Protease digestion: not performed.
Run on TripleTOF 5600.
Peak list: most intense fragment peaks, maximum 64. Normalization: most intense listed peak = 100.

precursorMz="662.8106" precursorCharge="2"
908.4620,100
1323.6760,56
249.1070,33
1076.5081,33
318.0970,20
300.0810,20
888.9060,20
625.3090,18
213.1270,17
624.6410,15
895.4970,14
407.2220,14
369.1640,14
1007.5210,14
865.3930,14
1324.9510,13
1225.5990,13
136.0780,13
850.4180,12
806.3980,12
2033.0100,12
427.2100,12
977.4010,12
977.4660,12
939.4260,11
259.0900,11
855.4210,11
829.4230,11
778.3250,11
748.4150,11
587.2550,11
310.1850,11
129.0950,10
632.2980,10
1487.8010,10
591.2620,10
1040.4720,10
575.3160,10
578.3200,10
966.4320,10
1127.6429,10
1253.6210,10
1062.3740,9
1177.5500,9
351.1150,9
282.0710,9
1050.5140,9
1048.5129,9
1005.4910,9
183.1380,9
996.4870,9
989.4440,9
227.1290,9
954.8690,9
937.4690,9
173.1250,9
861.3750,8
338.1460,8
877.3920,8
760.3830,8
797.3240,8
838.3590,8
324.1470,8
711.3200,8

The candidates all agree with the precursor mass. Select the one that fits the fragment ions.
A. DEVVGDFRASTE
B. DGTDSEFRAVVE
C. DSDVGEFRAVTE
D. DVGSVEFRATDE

Answer: C
Matched b and y fragment ions: 4 for A, 1 for B, 7 for C and 4 for D.

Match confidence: very strong
Explained peaks:
y2	249.11
b3-H2O	300.08
b3	318.10
y5	575.32
y8	908.46
y9	1007.52
a10	1048.51
b10	1076.51
b11	1177.55